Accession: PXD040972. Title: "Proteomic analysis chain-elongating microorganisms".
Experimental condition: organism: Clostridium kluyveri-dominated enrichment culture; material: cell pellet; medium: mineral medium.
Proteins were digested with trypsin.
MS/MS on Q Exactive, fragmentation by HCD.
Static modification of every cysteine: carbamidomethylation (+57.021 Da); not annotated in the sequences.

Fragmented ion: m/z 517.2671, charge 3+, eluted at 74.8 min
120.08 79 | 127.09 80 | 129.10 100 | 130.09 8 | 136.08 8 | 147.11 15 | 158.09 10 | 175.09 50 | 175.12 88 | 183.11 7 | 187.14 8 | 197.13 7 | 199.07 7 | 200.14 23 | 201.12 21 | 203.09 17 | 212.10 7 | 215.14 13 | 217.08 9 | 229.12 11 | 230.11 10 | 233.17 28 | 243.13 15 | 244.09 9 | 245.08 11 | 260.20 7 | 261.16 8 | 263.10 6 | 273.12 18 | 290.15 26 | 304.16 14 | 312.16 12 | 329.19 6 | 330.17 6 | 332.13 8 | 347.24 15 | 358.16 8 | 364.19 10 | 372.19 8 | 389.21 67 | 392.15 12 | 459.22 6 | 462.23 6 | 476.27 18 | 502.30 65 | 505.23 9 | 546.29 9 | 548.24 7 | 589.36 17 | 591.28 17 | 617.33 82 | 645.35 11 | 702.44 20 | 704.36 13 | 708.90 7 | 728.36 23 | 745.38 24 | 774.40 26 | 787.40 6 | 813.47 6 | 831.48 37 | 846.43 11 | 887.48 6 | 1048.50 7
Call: AKFN(deam)ELTQDLVDR, probability 98%
Modified residues: deamidation on N4
Chemical formula: C67H108N18O24
Calculated monoisotopic mass: 1548.7784 Da
Error: +0.7 ppm
Cleavages seen: 10 of 12
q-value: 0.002
Measured neutral mass: 1548.779 Da
Peak annotations: 120.08 -> F immonium; 158.09 -> y1-NH3; 175.12 -> y1; 183.11 -> b2-NH3; 187.14 -> int(LT-CO); 197.13 -> int(LT-H2O); 200.14 -> b2; 201.12 -> int(DL-CO); 212.10 -> int(TQ-H2O); 215.14 -> int(LT); 217.08 -> int(N(deam)E-CO); 229.12 -> int(DL); 230.11 -> int(TQ); 243.13 -> int(EL); 244.09 -> int(QD); 245.08 -> int(N(deam)E); 263.10 -> int(FN(deam)); 273.12 -> y2-NH3; 290.15 -> y2; 329.19 -> b3-H2O; 358.16 -> int(N(deam)EL); 364.19 -> y6-H2O++; 372.19 -> y3-NH3; 389.21 -> y3; 392.15 -> int(FN(deam)E); 462.23 -> b4; 502.30 -> y4; 505.23 -> int(FN(deam)EL); 591.28 -> b5; 617.33 -> y5; 704.36 -> b6; 728.36 -> y6-NH3; 745.38 -> y6; 787.40 -> b7-H2O; 846.43 -> y7; 1048.50 -> b9